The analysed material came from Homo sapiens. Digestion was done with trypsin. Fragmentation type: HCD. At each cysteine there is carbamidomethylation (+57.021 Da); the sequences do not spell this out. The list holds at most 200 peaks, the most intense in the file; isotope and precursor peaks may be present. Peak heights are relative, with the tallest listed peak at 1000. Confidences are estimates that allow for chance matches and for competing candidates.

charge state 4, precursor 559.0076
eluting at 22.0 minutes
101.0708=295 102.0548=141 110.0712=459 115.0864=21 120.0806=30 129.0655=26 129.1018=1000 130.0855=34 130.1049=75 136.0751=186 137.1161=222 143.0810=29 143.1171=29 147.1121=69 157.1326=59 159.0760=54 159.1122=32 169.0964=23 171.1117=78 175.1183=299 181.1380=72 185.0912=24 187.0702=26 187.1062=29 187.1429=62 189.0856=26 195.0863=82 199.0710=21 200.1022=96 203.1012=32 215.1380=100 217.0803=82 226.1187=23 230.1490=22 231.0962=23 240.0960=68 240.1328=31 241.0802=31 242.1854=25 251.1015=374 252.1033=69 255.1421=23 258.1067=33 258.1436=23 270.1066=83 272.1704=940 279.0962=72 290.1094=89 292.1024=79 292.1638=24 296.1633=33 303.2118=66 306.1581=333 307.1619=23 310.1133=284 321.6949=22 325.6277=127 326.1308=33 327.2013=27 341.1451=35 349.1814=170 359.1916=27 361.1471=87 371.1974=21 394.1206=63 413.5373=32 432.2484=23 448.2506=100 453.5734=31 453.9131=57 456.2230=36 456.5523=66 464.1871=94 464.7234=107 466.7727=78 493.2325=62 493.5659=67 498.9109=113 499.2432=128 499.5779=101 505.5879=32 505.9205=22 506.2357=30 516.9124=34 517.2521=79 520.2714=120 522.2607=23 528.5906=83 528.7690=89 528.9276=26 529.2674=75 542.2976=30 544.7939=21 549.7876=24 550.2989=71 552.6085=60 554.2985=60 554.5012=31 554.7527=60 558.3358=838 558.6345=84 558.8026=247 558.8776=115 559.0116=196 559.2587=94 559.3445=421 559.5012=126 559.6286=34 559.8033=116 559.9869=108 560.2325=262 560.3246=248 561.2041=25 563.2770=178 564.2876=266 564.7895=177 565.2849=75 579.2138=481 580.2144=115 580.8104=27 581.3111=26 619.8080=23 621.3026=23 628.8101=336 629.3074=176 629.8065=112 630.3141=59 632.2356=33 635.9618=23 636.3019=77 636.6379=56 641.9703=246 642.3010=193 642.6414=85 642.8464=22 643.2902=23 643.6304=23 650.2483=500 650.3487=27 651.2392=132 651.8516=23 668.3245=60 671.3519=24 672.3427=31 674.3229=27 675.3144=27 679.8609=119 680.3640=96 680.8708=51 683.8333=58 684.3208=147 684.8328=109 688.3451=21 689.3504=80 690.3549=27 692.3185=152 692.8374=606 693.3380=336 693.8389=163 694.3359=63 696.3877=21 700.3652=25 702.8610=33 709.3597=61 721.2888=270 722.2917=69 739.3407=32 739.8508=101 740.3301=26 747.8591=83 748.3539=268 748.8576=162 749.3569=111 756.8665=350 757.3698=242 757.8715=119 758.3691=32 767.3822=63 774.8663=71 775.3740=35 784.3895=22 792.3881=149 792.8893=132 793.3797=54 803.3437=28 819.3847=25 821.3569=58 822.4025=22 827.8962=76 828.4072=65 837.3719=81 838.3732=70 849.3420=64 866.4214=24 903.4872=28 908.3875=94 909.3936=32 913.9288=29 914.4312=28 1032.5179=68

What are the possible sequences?
HGDPGDAAQQEAKHREAEMR
Est. probability: 99%

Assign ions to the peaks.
{"101.0708": "immonium Q", "102.0548": "immonium E", "110.0712": "immonium H", "115.0864": "internal AA-CO", "143.0810": "internal AA", "159.0760": "internal DA-CO", "175.1183": "y1", "187.0702": "internal DA", "195.0863": "b2", "200.1022": "internal AQ", "240.0960": "internal QE-H2O", "258.1067": "internal QE", "270.1066": "internal GDP", "290.1094": "b6++", "292.1024": "b3-H2O", "306.1581": "y2", "307.1619": "y2 isotope", "310.1133": "b3", "325.6277": "b7++", "326.1308": "b7++ isotope", "341.1451": "internal PGDA", "361.1471": "b8++", "464.1871": "b5", "464.7234": "y7++", "506.2357": "y4", "528.5906": "y13+++", "528.7690": "y8++", "528.9276": "y13+++ isotope", "529.2674": "y8++ isotope", "554.5012": "parent-H2O++++", "554.7527": "parent-NH3++++", "561.2041": "b6-H2O", "564.2876": "y9++", "564.7895": "y9++ isotope", "579.2138": "b6", "580.2144": "b6 isotope", "619.8080": "y10-H2O++", "628.8101": "y10++", "629.3074": "y10++ isotope", "629.8065": "y10++ 2nd isotope", "630.3141": "y10++ 3rd isotope", "632.2356": "b7-H2O", "641.9703": "y17+++", "642.3010": "y17+++ isotope", "642.6414": "y17+++ 2nd isotope", "643.2902": "b18+++", "643.6304": "b18+++ isotope", "650.2483": "b7", "683.8333": "y11-H2O++", "684.3208": "y11-NH3++", "692.8374": "y11++", "693.3380": "y11++ isotope", "693.8389": "y11++ 2nd isotope", "694.3359": "y11++ 3rd isotope", "721.2888": "b8", "722.2917": "b8 isotope", "747.8591": "y12-H2O++", "748.3539": "y12-NH3++", "748.8576": "y12-NH3++ isotope", "749.3569": "y12-NH3++ 2nd isotope", "756.8665": "y12++", "757.3698": "y12++ isotope", "757.8715": "y12++ 2nd isotope", "758.3691": "y12++ 3rd isotope", "792.3881": "y13++", "792.8893": "y13++ isotope", "819.3847": "y14-NH3++", "827.8962": "y14++", "849.3420": "b9", "913.9288": "y16++", "914.4312": "y16++ isotope"}

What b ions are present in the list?
b2, b3, b5, b6, b7, b8, b9 and b18.

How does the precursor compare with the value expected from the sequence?
theoretical_mz=559.0095; error=-3.5 ppm.

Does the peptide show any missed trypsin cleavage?
The peptide has 2, after K13 and R15.